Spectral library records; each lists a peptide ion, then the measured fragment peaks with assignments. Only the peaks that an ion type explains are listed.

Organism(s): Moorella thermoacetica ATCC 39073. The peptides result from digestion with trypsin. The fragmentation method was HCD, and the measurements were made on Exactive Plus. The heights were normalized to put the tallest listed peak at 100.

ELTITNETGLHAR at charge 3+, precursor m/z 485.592
102.055(23) = a1
110.072(100) = imm H
175.119(46) = y1
215.139(67) = a2
243.133(11) = b2
246.157(15) = y2
326.171(13) = b3-H2O
383.212(23) = y3
491.241(11) = y9-NH3 2+
499.753(18) = y9 2+
553.322(30) = y5
654.367(35) = y6
783.411(21) = y7
897.453(12) = y8
998.501(18) = y9
Probability correct: 99%

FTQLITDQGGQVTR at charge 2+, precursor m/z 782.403
120.080(29) = imm F
158.091(4) = y1-NH3
173.127(5) = internal-VT-CO
175.118(27) = y1
199.070(15) = internal-TD-H2O
199.179(4) = internal-LI-CO
201.122(4) = internal-VT
214.153(7) = internal-QL-CO
217.080(9) = internal-TD
221.127(12) = a2
227.174(4) = internal-LI
230.111(11) = internal-TQ
231.111(13) = b2-H2O
242.148(12) = internal-QL
249.121(7) = b2
276.165(12) = y2
343.194(9) = internal-TQL
355.232(5) = internal-QLI
359.168(32) = b3-H2O
377.179(36) = b3
462.269(10) = a4
490.261(25) = b4
560.312(5) = y5
603.347(4) = b5
617.331(22) = y6
649.336(5) = y12-H2O 2+
728.362(9) = y7-NH3
745.389(37) = y7
860.416(26) = y8
961.461(100) = y9
1074.544(55) = y10
1187.629(25) = y11
1315.692(4) = y12
Probability correct: 90%

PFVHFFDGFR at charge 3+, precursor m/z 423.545
110.071(40) = imm H
112.087(1) = imm R-NH3
120.081(100) = imm F
158.092(4) = y1-NH3
175.119(14) = y1
209.139(5) = internal-VH-CO
217.133(10) = a2
237.134(8) = internal-VH
241.131(7) = b4 2+
245.128(10) = b2
257.139(7) = internal-HF-CO
285.134(8) = internal-HF
305.160(2) = y2-NH3
314.664(2) = b5 2+
322.187(2) = y2
361.195(1) = y3-H2O
362.178(3) = y3-NH3
379.207(36) = y3
384.202(11) = internal-FVH
453.259(7) = a4
463.217(17) = y7 2+
477.207(6) = y4-NH3
481.254(15) = b4
494.232(30) = y4
512.752(2) = y8 2+
531.268(1) = internal-FVHF
547.226(2) = internal-HFFD
586.287(2) = y9 2+
600.328(1) = a5
624.277(2) = y5-NH3
628.323(3) = b5
641.302(26) = y5
788.370(18) = y6
925.428(5) = y7
Probability correct: 99%

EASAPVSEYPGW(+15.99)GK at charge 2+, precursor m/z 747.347
129.102(20) = y1-H2O
131.081(5) = internal-AS-CO
136.076(8) = imm Y
147.113(9) = y1
155.082(10) = internal-PG
159.076(10) = internal-AS
169.097(5) = internal-AP
169.133(50) = internal-PV-CO
173.092(21) = a2
183.076(18) = b2-H2O
197.128(23) = internal-PV
201.087(17) = b2
204.135(8) = y2
270.108(48) = b3-H2O
284.161(8) = internal-PVS
288.119(21) = b3
341.145(24) = b4-H2O
357.153(8) = internal-PGW(+15.99)
380.145(4) = internal-SEY
388.198(26) = y3-H2O
406.207(5) = y3
413.202(10) = internal-PVSE
414.178(5) = internal-PGW(+15.99)G
463.230(6) = y4
559.270(6) = y10-H2O 2+
560.282(100) = y5
568.276(22) = y10 2+
576.267(7) = internal-PVSEY
673.322(4) = internal-PVSEYP
723.345(26) = y6
852.387(8) = y7
921.405(13) = y8-H2O
939.421(50) = y8
1038.488(13) = y9
1117.528(18) = y10-H2O
1135.541(65) = y10
1206.577(4) = y11
Probability correct: 90%